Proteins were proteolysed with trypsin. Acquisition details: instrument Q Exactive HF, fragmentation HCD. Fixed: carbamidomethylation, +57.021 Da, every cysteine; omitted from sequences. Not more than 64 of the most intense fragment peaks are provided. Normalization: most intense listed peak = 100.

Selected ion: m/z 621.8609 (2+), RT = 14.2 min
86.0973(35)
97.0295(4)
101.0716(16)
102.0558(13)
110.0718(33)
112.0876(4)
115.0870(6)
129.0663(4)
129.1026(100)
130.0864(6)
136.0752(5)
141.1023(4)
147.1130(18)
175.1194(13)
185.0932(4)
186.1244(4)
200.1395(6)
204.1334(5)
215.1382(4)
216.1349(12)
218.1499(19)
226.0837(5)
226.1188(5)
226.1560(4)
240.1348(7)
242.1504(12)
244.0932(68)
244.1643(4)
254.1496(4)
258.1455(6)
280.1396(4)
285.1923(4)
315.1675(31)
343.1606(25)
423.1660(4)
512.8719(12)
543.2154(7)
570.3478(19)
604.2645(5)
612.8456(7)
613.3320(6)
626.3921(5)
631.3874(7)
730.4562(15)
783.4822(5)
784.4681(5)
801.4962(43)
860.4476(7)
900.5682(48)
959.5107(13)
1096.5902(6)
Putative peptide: AGDVVAVREKAK 99%
Theoretical neutral mass: 1241.7092 Da
Precursor error: -1.6 ppm
Matched intensity: 64%
Backbone bonds with an ion: 8 of 11
Observed mass: 1241.707 Da
Order taken from the database: A1-G2, R8-K10
Peaks accounted for:
129.10 y1-H2O
244.09 b3
900.57 y8
801.50 y7
315.17 a4
343.16 b4
218.15 y2
147.11 y1
101.07 a2
730.46 y6
102.06 immonium E
240.13 internal EK-H2O
631.39 y5
200.14 y2-H2O
130.09 y1-NH3
258.15 internal EK
783.48 y7-H2O
784.47 y7-NH3
226.08 b3-H2O
129.07 b2
112.09 immonium R-NH3